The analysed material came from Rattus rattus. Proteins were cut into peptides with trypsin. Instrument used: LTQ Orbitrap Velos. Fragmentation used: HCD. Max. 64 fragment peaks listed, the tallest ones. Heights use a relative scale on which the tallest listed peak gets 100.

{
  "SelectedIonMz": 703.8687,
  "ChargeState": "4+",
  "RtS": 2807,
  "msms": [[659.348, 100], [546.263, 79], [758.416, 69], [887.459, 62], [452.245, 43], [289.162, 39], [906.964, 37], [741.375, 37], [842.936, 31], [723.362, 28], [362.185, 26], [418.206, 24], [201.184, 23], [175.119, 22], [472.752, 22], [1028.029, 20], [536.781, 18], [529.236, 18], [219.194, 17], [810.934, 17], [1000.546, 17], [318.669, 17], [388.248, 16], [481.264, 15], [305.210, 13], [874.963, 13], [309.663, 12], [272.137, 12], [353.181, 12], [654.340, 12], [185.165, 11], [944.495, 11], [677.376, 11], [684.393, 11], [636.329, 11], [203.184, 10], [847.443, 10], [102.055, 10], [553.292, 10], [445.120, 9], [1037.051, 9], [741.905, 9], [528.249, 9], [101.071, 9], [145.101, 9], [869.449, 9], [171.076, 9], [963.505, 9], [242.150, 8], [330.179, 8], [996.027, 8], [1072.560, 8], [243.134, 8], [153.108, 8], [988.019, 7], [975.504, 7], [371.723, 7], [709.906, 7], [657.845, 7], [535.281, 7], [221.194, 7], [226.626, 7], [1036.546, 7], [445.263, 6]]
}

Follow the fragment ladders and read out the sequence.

Precursor at m/z 703.8687 and 4+, hence neutral mass 2811.446 Da.

y ions in order from the C-terminus, measured from water plus a proton (19.018):
y1 175.119: +156.101 = R
y2 289.162: +114.043 = N
y3 418.206: +129.044 = E
y4 546.263: +128.057 = Q
y5 659.348: +113.085 = L/I
y6 758.416: +99.068 = V
y7 887.459: +129.043 = E
y8 1000.546: +113.087 = L/I
How far from the last y ion to MH+? 1811.91 = residues not identified by this step

b-ion series, N-terminus onward, starting at 1.007 (a proton):
b1 452.245: +451.238 = M(+15.99) with the terminal +304.21
b2 553.292: +101.047 = T
b3 654.340: +101.048 = T
b4 741.375: +87.035 = S

The complement of y 1000.546 lies 1071.54 from b 741.375: residues not identified by this step

Result: [iTRAQ8plex]-M[Oxidation]TTS<gap 1071.54>LEVLQENR, incomplete where a mass is shown. L stands for leucine or isoleucine, which have the same mass.

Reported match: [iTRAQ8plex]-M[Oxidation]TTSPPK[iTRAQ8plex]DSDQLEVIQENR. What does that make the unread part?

The gap of 1071.54 is PPK[iTRAQ8plex]DSDQ, calculated 1071.550.
Calculated mass 2811.453 Da; observed 2811.446 Da.

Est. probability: 0.99
Fragment annotation:
* 101.071 = imm(Q)
* 102.055 = imm(E)
* 175.119 = y1
* 242.150 = internal QL
* 243.134 = internal LE
* 272.137 = y2-NH3
* 289.162 = y2
* 305.210 = tag ion
* 330.179 = y5^2+
* 418.206 = y3
* 452.245 = b1
* 528.249 = y4-H2O
* 529.236 = y4-NH3
* 535.281 = b2-H2O
* 546.263 = y4
* 553.292 = b2
* 636.329 = b3-H2O
* 654.340 = b3
* 659.348 = y5
* 677.376 = b4-CH4SO
* 684.393 = b7^2+
* 741.375 = b4
* 741.905 = b8^2+
* 758.416 = y6
* 842.936 = b10^2+
* 847.443 = internal PK[iTRAQ8plex]DSD
* 869.449 = y7-H2O
* 887.459 = y7
* 906.964 = b11^2+
* 944.495 = internal PPK[iTRAQ8plex]DSD
* 963.505 = b12^2+
* 975.504 = internal PK[iTRAQ8plex]DSDQ
* 988.019 = y14^2+
* 1000.546 = y8
* 1028.029 = b13^2+
* 1036.546 = y15^2+
* 1037.051 = y15^2+ M+1